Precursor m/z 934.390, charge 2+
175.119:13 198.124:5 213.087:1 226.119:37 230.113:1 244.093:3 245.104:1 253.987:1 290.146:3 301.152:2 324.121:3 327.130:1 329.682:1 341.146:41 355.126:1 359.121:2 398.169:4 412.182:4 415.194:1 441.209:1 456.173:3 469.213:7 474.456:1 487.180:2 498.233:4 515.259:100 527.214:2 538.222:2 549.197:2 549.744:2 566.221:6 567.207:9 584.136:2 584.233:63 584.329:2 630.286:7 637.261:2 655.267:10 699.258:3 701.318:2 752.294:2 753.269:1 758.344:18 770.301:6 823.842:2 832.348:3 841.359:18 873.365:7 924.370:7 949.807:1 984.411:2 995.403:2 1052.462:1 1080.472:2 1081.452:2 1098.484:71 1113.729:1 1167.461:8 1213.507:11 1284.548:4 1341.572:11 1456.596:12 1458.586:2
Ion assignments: y1 +R 175.119 | y2 +D 290.146 | y4 +PQ 515.259 | y5 +D 630.286 | y6 +A 701.318 | y7 +G 758.344 | y8 +D 873.365 | y10 +PQ 1098.484 | y10^2 549.744 | y11 +D 1213.507 | y12 +A 1284.548 | y13 +G 1341.572 | y14 +D 1456.596 | y16^2 +PQ 841.359 | b4 412.182 | b5 +D 527.214 | b6 +G 584.233 | b7 +A 655.267 | b8 +D 770.301 | b10 +PQ 995.403 | b12 +DG 1167.461 | y4-NH3 498.233 | y9-NH3 984.411 | y10-H2O 1080.472 | y10-NH3 1081.452 | y16-H2O^2 832.348 | b6-H2O 566.221 | b6-NH3 567.207 | b7-H2O 637.261 | b8-NH3 753.269 | int. PQ-CO 198.124 | int. DP 213.087 | int. PQ 226.119 | int. QD 244.093 | int. DPQ 341.146 | int. DGAD 359.121 | int. PQDG 398.169 | int. DPQD 456.173
Proposed peptide: ADPQDGADPQDGADPQDR (confidence 99%)
Elemental formula: C73H110N24O34 | Taxon: Mus musculus | Precursor neutral mass: 1866.765 Da | Order not fixed by the main ion series: A1-D2, P3-Q4, P9-Q10, P15-Q16

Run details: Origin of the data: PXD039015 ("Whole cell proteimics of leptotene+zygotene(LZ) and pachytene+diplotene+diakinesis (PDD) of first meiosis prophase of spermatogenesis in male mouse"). The specimen is from Mus musculus. Protease: trypsin. The peptide ions were fragmented by HCD; the mass spectrometer was Q Exactive Plus.